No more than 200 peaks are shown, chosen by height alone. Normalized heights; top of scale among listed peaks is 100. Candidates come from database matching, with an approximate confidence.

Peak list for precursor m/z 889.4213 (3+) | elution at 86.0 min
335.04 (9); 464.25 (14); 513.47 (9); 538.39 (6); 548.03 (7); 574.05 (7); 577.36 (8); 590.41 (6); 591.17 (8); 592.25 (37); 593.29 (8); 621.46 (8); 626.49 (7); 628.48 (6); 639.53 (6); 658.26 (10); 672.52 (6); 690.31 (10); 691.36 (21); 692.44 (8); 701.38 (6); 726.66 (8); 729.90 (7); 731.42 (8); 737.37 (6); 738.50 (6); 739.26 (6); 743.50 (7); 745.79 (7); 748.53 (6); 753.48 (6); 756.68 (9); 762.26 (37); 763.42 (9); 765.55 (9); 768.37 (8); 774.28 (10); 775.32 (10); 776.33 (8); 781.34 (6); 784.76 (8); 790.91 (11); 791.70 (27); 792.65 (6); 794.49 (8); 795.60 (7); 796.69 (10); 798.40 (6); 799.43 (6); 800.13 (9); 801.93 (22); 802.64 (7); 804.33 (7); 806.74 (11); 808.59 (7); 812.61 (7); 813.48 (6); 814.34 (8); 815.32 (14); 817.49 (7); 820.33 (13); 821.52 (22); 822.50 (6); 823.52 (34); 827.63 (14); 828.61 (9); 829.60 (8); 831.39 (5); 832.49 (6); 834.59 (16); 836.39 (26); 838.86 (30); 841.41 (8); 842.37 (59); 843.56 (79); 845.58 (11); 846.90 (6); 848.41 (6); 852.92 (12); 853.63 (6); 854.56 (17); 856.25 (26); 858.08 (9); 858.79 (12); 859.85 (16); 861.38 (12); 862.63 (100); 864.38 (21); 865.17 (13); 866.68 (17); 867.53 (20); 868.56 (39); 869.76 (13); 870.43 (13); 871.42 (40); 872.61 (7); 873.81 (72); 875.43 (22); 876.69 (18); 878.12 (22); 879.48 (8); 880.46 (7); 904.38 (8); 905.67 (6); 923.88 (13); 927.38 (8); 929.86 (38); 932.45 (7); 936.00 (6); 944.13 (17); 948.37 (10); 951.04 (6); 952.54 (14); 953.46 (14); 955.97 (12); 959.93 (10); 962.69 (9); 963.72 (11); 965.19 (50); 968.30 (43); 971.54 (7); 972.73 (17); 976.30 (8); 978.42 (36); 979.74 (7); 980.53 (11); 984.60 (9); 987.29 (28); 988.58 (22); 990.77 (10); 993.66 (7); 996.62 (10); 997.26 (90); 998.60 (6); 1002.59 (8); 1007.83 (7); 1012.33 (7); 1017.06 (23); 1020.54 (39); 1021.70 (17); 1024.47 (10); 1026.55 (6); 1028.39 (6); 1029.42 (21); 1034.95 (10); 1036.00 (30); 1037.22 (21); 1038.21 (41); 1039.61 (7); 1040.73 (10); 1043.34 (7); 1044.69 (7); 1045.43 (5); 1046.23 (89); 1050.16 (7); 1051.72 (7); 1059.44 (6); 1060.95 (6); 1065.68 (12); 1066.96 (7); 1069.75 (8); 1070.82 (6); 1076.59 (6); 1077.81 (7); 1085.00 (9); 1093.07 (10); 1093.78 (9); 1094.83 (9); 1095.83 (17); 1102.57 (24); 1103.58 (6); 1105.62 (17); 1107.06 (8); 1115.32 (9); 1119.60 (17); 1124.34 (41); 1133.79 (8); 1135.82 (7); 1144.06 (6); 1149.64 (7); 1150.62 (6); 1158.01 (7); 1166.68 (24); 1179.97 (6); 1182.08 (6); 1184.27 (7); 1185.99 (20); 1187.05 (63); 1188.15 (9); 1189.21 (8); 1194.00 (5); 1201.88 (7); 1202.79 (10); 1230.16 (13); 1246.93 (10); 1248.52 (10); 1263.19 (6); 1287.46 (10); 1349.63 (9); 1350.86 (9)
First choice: K[+43.0058]KM[+15.9949]DADLSQLQTEVEEAVQEC[+57.0215]R 40%; or KK[+43.0058]M[+15.9949]DADLSQLQTEVEEAVQEC[+57.0215]R 20%; or [+43.0058]-KKM[+15.9949]DADLSQLQTEVEEAVQEC[+57.0215]R 20%
These differ only in where the modification sits.
From protein: Myosin-7 (Myh7, Q91Z83); Precursor neutral mass: 2665.242 Da
Marked peaks, taking the likeliest candidate: 335.04: y2, 464.25: y3, 592.25: y4, 593.29: y4 iso1, 691.36: y5, 692.44: y5 iso1, 762.26: y6, 763.42: y6 iso1, 774.28: b13(2+), 859.85: y14(2+), 861.38: b7, 948.37: b8, 959.93: y16(2+), 988.58: b17(2+), 1020.54: y8, 1021.70: y8 iso1, 1038.21: b18(2+), 1076.59: b9, 1119.60: y9, 1166.68: b20(2+), 1248.52: y10, 1349.63: y11

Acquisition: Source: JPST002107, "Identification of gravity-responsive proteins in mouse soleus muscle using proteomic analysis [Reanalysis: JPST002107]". The sample was prepared from Mus musculus. Protease used: trypsin. Mass spectrometer LTQ Orbitrap Elite, fragmentation CID. Low-resolution MS/MS; allow 0.5 m/z on fragment masses.